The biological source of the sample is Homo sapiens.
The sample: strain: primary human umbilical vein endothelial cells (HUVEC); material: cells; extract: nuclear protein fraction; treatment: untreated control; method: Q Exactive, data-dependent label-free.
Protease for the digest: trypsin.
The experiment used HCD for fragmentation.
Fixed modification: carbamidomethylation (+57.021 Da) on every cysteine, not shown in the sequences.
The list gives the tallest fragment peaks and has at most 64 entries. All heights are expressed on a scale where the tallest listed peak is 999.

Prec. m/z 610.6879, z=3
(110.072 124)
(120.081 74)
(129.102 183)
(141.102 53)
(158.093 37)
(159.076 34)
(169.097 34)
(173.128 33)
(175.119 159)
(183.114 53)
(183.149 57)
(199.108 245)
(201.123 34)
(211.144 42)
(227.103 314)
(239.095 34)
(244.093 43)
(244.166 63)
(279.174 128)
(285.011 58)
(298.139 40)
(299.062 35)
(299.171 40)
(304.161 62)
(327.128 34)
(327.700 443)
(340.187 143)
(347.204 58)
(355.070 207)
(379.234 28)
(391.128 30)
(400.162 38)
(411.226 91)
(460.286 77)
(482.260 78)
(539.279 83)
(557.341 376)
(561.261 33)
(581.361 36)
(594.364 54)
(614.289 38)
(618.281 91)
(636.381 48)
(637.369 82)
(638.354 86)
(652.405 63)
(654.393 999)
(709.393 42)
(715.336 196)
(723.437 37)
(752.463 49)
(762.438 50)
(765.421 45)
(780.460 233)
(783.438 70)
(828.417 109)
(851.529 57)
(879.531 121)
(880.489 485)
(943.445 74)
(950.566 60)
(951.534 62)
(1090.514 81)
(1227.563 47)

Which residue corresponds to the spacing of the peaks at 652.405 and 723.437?
The residue matching the gap of 71.032 is alanine (A), residue mass 71.037.

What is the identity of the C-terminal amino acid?
It is arginine (R).

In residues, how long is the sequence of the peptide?
18 residues in total.

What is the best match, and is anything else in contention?
KLPELAAGVAPEPPLATR (99%)

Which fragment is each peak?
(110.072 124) ?
(120.081 74) ?
(129.102 183) ?
(141.102 53) int(AP-CO)
(158.093 37) y1-NH3
(159.076 34) ?
(169.097 34) int(AP)
(173.128 33) ?
(175.119 159) y1
(183.114 53) ?
(183.149 57) int(LP-CO)
(199.108 245) int(PE-CO)
(201.123 34) ?
(211.144 42) int(LP)
(227.103 314) int(PE)
(239.095 34) ?
(244.093 43) ?
(244.166 63) ?
(279.174 128) y5 2+
(285.011 58) ?
(298.139 40) int(APE)
(299.062 35) ?
(299.171 40) int(AAGV)
(304.161 62) ?
(327.128 34) ?
(327.700 443) y6 2+
(340.187 143) int(LPE)
(347.204 58) y3
(355.070 207) ?
(379.234 28) int(PPLA)
(391.128 30) ?
(400.162 38) ?
(411.226 91) int(PELA)
(460.286 77) y4
(482.260 78) int(PELAA)
(539.279 83) int(PELAAG)
(557.341 376) y5
(561.261 33) ?
(581.361 36) b5
(594.364 54) ?
(614.289 38) ?
(618.281 91) ?
(636.381 48) y6-H2O
(637.369 82) ?
(638.354 86) ?
(652.405 63) b6
(654.393 999) y6
(709.393 42) ?
(715.336 196) ?
(723.437 37) b7
(752.463 49) a8
(762.438 50) ?
(765.421 45) y7-H2O
(780.460 233) b8
(783.438 70) y7
(828.417 109) ?
(851.529 57) a9
(879.531 121) b9
(880.489 485) y8
(943.445 74) ?
(950.566 60) b10
(951.534 62) y9
(1090.514 81) ?
(1227.563 47) ?

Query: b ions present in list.
b5, b6, b7, b8, b9 and b10.